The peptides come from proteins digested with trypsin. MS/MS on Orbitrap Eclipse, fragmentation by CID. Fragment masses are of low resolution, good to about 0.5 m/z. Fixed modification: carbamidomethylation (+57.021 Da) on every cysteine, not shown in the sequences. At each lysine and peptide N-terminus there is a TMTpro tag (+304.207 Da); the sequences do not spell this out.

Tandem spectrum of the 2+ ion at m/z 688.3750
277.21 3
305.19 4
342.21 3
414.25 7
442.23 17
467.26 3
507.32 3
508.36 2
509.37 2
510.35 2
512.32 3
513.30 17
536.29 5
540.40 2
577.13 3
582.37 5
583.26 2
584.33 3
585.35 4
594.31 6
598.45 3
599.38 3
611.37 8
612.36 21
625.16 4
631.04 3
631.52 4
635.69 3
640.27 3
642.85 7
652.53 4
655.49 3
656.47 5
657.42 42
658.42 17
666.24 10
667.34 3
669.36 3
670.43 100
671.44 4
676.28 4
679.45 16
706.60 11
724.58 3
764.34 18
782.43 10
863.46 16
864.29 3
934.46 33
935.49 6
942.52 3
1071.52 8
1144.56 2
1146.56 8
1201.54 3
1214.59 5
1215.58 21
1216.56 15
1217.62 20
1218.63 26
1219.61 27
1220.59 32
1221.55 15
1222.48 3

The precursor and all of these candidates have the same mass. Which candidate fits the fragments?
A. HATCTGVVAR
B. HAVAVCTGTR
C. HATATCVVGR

Option B.

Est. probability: 99%
Fragment annotation: a1 (414.25), b1 (442.23), b2 (513.30), y5-NH3 (577.13), a3 (584.33), b3 (612.36), a4 (655.49), y6-NH3 (676.28), prec-H2O++ (679.45), y7 (764.34), b5 (782.43), y8 (863.46), y8 iso1 (864.29), y9 (934.46), y9 iso1 (935.49), b6 (942.52), b9 (1201.54)